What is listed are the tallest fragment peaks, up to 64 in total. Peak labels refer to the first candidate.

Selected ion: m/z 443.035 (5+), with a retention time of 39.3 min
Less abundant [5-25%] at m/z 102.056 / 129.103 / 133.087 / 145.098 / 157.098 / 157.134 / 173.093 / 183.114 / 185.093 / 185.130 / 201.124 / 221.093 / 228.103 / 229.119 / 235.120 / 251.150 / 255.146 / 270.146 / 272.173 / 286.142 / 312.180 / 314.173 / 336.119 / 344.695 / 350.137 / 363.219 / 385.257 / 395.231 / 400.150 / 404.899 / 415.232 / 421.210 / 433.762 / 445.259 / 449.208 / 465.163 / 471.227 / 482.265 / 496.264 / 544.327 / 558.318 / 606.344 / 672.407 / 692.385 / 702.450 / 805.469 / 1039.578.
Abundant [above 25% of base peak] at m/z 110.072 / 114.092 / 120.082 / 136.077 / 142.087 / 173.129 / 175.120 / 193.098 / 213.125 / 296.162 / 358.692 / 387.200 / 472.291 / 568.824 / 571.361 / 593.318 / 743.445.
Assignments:
y1 +R: 175.120
y2 +H: 312.180
y4 +PS: 496.264
y5 +P: 593.318
y6 +V: 692.385
y7 +L: 805.469
y9 +PH: 1039.578
y10 2+ +P: 568.824
b2 +LD: 229.119
b3 +G: 286.142
b4 +Y: 449.208
a2: 201.124
a4: 421.210
DGY internal: 336.119
GYE internal: 350.137
SLPP internal: 395.231
LPPH internal: 445.259
DGYE internal: 465.163
PSSLP internal: 482.265
PPHLV internal: 544.327
E immonium: 102.056
H immonium: 110.072
Y immonium: 136.077
Match: LDGYELPSSLPPHLVPPSHR
Assignment confidence: very high, 99%
Alternatives: n/a
Mods: none
Molecular formula: C101H155N27O29

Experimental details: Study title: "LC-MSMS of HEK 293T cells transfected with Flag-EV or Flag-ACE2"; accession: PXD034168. Biological source: Homo sapiens. Anti-FLAG M2 immunoprecipitation from transfected HEK293T lysates, SDS-PAGE, whole-lane excision, in-gel trypsin digestion; Easy-nLC 1000 nanoLC coupled to Q Exactive, searched with Proteome Discoverer 1.4. Proteins were cut into peptides with trypsin. Setup: Q Exactive HF, HCD.